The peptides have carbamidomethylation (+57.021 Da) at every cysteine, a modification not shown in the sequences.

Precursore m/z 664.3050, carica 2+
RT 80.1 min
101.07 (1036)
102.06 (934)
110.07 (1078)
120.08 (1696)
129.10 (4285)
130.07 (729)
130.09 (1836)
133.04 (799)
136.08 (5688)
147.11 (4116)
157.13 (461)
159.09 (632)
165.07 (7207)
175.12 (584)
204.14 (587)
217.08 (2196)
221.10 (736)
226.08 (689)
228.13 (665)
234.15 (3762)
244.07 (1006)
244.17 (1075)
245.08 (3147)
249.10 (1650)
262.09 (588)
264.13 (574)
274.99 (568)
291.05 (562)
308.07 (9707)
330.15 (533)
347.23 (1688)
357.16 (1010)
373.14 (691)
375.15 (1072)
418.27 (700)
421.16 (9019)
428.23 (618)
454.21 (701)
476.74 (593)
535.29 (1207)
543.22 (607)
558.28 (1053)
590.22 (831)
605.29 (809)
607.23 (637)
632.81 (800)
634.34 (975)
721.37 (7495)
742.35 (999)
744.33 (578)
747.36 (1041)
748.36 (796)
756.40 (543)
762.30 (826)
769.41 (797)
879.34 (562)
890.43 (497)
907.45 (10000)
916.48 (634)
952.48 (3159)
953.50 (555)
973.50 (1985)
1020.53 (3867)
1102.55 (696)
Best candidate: M(ox)CLWSTDAISK
Chance of being right: 0.99
Modifications: oxidation on M1
Chemical formula: C56H90N14O19S2
Theoretical neutral mass: 1326.5948 Da
From protein: Hsp90 co-chaperone Cdc37-like 1 (CDC37L1, Q7L3B6)
Position in protein: 123-133
Protein's organism: Homo sapiens
Precursor neutral mass: 1326.595 Da
Labelled peaks:
101.07 (1036) ?
102.06 (934) ?
110.07 (1078) ?
120.08 (1696) ?
129.10 (4285) y1-H2O
130.07 (729) ?
130.09 (1836) y1-NH3
133.04 (799) immonium C(cam)
136.08 (5688) ?
147.11 (4116) y1
157.13 (461) ?
159.09 (632) immonium W
165.07 (7207) ?
175.12 (584) ?
204.14 (587) ?
217.08 (2196) internal-TD
221.10 (736) ?
226.08 (689) ?
228.13 (665) ?
234.15 (3762) y2
244.07 (1006) b2-CH4SO
244.17 (1075) ?
245.08 (3147) ?
249.10 (1650) ?
262.09 (588) ?
264.13 (574) ?
274.99 (568) ?
291.05 (562) ?
308.07 (9707) b2
330.15 (533) ?
347.23 (1688) y3
357.16 (1010) ?
373.14 (691) ?
375.15 (1072) internal-STDA
418.27 (700) y4
421.16 (9019) b3
428.23 (618) ?
454.21 (701) ?
476.74 (593) ?
535.29 (1207) ?
543.22 (607) ?
558.28 (1053) ?
590.22 (831) ?
605.29 (809) ?
607.23 (637) b4
632.81 (800) ?
634.34 (975) y6
721.37 (7495) y7
742.35 (999) ?
744.33 (578) ?
747.36 (1041) ?
748.36 (796) ?
756.40 (543) ?
762.30 (826) ?
769.41 (797) ?
879.34 (562) ?
890.43 (497) y8-NH3
907.45 (10000) y8
916.48 (634) ?
952.48 (3159) ?
953.50 (555) ?
973.50 (1985) ?
1020.53 (3867) y9
1102.55 (696) ?

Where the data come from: The sample analysed here came from Homo sapiens. The sample: method: Q Exactive, LC-MS/MS. Proteolysis: trypsin. Ion dissociation was performed by HCD.